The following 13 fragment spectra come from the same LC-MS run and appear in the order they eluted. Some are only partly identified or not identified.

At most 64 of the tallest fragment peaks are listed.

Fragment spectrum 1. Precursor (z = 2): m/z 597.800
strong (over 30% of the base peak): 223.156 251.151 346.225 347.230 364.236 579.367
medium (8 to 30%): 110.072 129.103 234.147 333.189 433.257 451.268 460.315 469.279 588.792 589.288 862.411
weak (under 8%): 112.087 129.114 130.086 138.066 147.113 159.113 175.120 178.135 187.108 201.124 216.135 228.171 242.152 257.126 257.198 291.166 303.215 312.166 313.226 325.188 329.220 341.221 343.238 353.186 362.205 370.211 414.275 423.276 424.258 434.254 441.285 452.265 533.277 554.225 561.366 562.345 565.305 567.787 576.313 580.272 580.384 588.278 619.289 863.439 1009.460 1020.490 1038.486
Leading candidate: EAFRDKDTGR 40%
Ion assignments:
  589.288 precursor-NH3++
  862.411 b7
  333.189 y3
  588.792 precursor-H2O++
  175.120 y1
  576.313 y5
  533.277 y9++
  619.289 b5
  129.114 immonium R
  1020.490 b9
  112.087 immonium R-NH3

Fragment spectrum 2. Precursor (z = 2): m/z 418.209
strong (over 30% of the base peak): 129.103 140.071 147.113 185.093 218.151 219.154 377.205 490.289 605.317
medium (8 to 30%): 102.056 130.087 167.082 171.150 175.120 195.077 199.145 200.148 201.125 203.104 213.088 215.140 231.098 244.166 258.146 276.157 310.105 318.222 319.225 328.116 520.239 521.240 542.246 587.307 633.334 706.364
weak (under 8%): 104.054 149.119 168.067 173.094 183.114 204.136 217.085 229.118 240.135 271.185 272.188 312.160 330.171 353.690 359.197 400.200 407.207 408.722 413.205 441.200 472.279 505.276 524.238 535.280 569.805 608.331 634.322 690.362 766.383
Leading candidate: ETDLTEK 98%
Elemental formula: C34H58N8O16 | Theoretical neutral mass: 834.3971 Da | Bond coverage: 6 of 6
Ion assignments:
  377.205 y3
  605.317 y5
  147.113 y1
  129.103 y1-H2O
  490.289 y4
  258.146 y2-H2O
  276.157 y2
  130.087 y1-NH3
  201.125 int. DL-CO
  102.056 a1
  213.088 b2-H2O
  203.104 a2
  706.364 y6
  328.116 b3-H2O
  587.307 y5-H2O
  231.098 b2
  542.246 b5-H2O
  215.140 int. LT
  229.118 int. DL
  472.279 y4-H2O
  441.200 b4-H2O
  359.197 y3-H2O
  217.085 int. TD
  353.690 y6++

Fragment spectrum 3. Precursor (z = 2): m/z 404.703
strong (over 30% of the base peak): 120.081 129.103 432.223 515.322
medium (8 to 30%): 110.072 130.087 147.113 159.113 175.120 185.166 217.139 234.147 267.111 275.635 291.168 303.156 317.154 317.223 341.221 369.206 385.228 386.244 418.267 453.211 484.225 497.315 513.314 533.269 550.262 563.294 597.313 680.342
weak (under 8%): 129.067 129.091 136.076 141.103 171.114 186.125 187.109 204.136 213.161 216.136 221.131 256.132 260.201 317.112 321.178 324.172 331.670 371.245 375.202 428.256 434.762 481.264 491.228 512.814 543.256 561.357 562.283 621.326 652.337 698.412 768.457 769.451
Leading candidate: GAFTGAER 85%
Elemental formula: C34H53N11O12 | Theoretical neutral mass: 807.3875 Da | Bond coverage: 5 of 7
Ion assignments:
  120.081 immonium F
  432.223 y4
  533.269 y5
  175.120 y1
  680.342 y6
  331.670 y6-H2O++
  375.202 y3
  129.067 b2
Probable second peptide in the scan: SVHEPM[Oxidation]PTGIK (3+, m/z 404.54): y1 147.113, b2 187.109, y2 260.201, y3 317.223, y4 418.267, b4 453.211, y5 515.322, b5 550.262

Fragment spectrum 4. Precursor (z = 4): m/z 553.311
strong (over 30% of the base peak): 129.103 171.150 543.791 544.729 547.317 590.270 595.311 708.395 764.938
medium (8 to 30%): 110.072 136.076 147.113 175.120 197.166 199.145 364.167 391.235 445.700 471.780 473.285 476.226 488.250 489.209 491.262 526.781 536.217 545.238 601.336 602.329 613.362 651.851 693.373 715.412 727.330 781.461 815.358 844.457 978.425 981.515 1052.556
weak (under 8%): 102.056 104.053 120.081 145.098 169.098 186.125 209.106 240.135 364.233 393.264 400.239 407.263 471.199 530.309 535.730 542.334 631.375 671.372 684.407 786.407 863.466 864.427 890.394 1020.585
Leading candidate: unassigned
Several fragments fit a peptide of similar m/z: KLLLHAHEIENLAR (3+, m/z 552.99): y1 175.120, y4 473.285, y5 602.329, y6 715.412, y7 844.457, y8 981.515, y9 1052.556

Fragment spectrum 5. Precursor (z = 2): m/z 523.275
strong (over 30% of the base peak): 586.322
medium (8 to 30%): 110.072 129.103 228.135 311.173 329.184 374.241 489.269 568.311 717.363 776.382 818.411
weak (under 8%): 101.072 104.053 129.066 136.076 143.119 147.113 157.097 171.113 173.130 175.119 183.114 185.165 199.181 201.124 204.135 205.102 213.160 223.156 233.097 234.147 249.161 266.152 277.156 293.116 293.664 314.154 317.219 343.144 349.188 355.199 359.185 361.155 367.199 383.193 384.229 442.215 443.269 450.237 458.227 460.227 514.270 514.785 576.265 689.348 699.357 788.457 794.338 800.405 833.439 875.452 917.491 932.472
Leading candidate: not identified

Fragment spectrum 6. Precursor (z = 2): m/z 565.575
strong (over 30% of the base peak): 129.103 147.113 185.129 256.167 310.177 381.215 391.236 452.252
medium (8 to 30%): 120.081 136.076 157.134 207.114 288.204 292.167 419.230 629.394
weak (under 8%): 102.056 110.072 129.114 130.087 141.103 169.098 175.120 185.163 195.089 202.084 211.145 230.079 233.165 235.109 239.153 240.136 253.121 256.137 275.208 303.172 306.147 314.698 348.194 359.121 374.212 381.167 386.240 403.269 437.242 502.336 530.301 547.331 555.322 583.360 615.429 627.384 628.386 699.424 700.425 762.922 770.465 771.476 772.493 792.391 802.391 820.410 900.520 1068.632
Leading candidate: unidentified

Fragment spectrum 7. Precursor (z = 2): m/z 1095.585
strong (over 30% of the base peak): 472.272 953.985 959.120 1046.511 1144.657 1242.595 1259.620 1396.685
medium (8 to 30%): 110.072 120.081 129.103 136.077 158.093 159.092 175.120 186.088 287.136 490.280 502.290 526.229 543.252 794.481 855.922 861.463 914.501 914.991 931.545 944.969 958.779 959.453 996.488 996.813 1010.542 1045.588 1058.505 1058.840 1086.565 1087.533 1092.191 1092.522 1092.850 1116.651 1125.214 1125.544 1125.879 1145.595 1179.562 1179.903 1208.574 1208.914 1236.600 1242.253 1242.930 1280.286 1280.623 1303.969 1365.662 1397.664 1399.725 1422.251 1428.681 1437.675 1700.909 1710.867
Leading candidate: unidentified

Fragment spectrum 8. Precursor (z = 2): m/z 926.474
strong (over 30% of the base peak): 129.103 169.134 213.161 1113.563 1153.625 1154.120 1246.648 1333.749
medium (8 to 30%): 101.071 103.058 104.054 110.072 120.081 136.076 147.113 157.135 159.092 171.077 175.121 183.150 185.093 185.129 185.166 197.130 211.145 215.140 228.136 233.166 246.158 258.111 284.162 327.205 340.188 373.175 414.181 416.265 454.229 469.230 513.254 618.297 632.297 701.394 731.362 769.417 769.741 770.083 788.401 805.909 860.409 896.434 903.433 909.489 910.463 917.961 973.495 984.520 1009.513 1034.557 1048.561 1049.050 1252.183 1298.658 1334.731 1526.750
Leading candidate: TGNKAENKTEHK[Acetyl]STHK 45%
Ion assignments:
  129.103 y1-H2O
  110.072 immonium H
  1009.513 y8
  147.113 y1
  917.961 precursor-NH3++

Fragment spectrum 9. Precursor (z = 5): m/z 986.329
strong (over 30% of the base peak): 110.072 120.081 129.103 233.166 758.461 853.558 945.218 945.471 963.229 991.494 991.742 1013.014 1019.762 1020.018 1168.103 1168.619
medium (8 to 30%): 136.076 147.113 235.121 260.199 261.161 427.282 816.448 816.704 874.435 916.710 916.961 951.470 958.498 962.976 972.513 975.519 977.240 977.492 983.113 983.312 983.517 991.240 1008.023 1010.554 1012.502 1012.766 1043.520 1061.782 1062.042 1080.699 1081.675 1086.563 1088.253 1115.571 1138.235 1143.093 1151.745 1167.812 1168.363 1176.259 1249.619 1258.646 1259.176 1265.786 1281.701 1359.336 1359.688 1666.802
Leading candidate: no peptide assigned

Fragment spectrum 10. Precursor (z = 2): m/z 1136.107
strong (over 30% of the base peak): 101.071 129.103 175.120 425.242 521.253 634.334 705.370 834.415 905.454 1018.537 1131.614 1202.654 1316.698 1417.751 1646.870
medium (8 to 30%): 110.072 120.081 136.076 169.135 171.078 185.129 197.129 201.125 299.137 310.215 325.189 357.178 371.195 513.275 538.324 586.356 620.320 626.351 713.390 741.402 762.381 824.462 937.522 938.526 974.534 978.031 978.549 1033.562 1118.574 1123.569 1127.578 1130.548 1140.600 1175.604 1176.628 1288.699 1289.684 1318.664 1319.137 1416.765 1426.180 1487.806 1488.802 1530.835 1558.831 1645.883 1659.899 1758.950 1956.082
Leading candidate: STQPVLDLTNAILAEAPQAYR 99%
Elemental formula: C100H163N27O33 | Theoretical neutral mass: 2270.1907 Da | Bond coverage: 14 of 20
Ion assignments:
  1018.537 y9
  634.334 y5
  905.454 y8
  705.370 y6
  1417.751 y13
  834.415 y7
  425.242 int. PVLD
  1316.698 y12
  1131.614 y10
  101.071 immonium Q
  1202.654 y11
  175.120 y1
  1645.883 y15
  1758.950 y16
  1530.835 y14
  197.129 int. PV
  626.351 b6
  136.076 immonium Y
  299.137 b3-H2O
  538.324 int. PVLDL
  1033.562 y19-NH3++
  185.129 int. AI
  171.078 b2-H2O
  169.135 int. PV-CO
  1140.600 b11
  325.189 int. QPV
  1123.569 b11-NH3
  310.215 int. PVL
  978.031 y18++
  513.275 b5

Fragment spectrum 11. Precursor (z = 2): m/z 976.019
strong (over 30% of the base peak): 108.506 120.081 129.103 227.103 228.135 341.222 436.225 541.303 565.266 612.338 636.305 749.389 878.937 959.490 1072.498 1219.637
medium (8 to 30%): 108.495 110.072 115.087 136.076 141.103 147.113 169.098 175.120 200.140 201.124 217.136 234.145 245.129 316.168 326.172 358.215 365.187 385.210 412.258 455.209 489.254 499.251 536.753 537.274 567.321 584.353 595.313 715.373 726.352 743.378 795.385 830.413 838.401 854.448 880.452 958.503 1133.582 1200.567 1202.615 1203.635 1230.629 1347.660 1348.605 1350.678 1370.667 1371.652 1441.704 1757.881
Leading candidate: no peptide assigned

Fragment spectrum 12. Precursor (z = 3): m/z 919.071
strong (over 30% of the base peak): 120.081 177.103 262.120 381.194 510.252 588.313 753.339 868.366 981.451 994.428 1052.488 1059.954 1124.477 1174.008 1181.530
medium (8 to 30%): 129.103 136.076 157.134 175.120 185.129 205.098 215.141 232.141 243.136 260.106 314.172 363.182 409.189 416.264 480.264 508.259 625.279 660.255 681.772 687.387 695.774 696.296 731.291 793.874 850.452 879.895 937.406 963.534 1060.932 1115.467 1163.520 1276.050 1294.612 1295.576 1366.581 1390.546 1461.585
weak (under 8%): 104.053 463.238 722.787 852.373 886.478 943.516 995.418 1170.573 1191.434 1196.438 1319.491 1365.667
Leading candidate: no peptide assigned

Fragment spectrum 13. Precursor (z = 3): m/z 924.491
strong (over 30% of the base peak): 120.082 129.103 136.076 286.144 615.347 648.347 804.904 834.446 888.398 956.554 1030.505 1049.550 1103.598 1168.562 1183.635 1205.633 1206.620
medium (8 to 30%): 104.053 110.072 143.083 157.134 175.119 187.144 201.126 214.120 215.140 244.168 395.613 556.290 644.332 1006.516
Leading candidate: none found

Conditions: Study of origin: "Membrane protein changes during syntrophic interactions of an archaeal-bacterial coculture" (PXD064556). Species in the dataset: Nitratidesulfovibrio vulgaris str. Hildenborough and Methanococcus maripaludis S2. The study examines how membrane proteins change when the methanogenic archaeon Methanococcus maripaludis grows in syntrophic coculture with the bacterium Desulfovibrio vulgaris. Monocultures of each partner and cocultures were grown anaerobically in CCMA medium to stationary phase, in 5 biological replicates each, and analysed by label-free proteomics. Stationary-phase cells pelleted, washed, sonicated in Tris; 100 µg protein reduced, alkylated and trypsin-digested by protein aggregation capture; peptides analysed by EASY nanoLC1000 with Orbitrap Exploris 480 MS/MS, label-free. Cleavage enzyme: trypsin. Setup: Orbitrap Exploris 480, HCD.